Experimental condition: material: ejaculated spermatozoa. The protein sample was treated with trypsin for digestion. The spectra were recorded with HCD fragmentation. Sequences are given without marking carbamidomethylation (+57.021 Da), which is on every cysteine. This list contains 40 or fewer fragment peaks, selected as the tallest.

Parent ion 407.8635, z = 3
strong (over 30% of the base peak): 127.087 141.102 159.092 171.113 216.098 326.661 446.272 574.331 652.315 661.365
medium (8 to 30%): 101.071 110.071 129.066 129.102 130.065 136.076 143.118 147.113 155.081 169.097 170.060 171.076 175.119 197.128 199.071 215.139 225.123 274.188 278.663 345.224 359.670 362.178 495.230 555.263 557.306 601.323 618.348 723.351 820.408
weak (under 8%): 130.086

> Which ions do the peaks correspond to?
[(175.12, "y1"), (555.26, "y5"), (652.32, "y6"), (326.66, "y6++"), (723.35, "y7"), (362.18, "y7++"), (820.41, "y8"), (216.10, "b2"), (495.23, "y9-NH3++"), (199.07, "b2-NH3"), (127.09, "int(PG-CO)"), (141.10, "int(PA-CO)"), (155.08, "int(PG)"), (169.10, "int(PA)"), (110.07, "H immonium"), (159.09, "W immonium")]

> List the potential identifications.
TNWPAPGGHER (firm)